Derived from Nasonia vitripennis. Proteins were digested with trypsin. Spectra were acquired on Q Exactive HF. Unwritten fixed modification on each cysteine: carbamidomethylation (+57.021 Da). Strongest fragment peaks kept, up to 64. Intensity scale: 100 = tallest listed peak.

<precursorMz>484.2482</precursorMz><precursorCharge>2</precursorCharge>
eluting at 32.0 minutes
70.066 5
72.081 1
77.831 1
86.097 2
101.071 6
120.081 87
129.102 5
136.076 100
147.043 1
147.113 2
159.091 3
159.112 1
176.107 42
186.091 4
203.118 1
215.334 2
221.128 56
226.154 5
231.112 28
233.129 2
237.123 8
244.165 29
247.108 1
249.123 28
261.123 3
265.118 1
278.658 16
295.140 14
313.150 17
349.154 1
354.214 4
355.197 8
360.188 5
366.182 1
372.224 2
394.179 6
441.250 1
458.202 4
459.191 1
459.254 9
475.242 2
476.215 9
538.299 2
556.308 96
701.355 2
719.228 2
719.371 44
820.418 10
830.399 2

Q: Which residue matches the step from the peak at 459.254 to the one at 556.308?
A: The match is proline (P): gap 97.054, residue mass 97.053.

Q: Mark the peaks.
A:
mz,ion
147.113,y1
244.165,y2
372.224,y3
459.254,y4
556.308,y5
278.658,y5(2+)
719.371,y6
360.188,y6(2+)
820.418,y7
249.123,b2
129.102,y1-18
226.154,y2-18
354.214,y3-18
355.197,y3-17
538.299,y5-18
701.355,y6-18
231.112,b2-18
394.179,b3-18
221.128,a2
475.242,prec-18(2+)
233.129,int. YP-28
237.123,int. TY-28
247.108,int. TY-18
261.123,int. YP
265.118,int. TY
295.140,int. PSQ-18
313.150,int. PSQ
476.215,int. YPSQ
70.066,immonium P
101.071,immonium Q
120.081,immonium F
136.076,immonium Y

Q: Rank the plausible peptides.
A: FTYPSQPK
Assignment confidence: very high

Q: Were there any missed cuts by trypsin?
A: Missed sites: 0.

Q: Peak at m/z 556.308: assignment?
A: The signal at m/z 556.308 is annotated y5: the last 5 residues (PSQPK), charge 1+.

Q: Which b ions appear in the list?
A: b2.